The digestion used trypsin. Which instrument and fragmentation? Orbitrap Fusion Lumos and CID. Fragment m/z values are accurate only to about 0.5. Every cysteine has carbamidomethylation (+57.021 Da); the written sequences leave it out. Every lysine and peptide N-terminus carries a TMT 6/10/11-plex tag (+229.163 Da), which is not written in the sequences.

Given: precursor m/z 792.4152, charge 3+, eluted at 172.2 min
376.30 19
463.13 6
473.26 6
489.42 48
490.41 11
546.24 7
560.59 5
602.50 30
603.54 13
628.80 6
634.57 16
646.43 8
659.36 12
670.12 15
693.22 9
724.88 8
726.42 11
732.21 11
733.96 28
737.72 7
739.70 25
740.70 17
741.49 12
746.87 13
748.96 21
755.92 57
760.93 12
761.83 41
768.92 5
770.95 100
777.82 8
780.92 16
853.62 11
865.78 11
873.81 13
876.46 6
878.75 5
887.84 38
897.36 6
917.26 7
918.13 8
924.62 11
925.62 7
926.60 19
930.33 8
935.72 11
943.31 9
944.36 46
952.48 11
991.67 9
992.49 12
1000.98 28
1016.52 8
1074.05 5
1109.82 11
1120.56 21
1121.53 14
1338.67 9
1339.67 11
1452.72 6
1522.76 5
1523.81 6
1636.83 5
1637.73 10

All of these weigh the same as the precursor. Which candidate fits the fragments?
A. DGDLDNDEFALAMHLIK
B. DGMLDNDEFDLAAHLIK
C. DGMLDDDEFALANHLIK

Option: C; peptide: DGMLDDDEFALANHLIK. Compare the matched b and y ions: 11 for A, 15 for B and 22 for C.

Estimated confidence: very high
Annotated peaks:
489.42,y2
944.36,b15++
761.83,b12++
887.84,b14++
602.50,y3
1000.98,b16++
739.70,y4
1120.56,b8
376.30,y1
634.57,b9++
670.12,b10++
1121.53,b8 isotope
603.54,y3 isotope
924.62,y6
490.41,y2 isotope
865.78,y13++
853.62,y5
726.42,b11++
991.67,b16-H2O++ or b7
1338.67,b10
693.22,y10++
1016.52,y16++
646.43,b4
925.62,y6 isotope
1523.81,b12 isotope
463.13,y6++
876.46,b6
628.80,y9++
1522.76,b12
1636.83,b13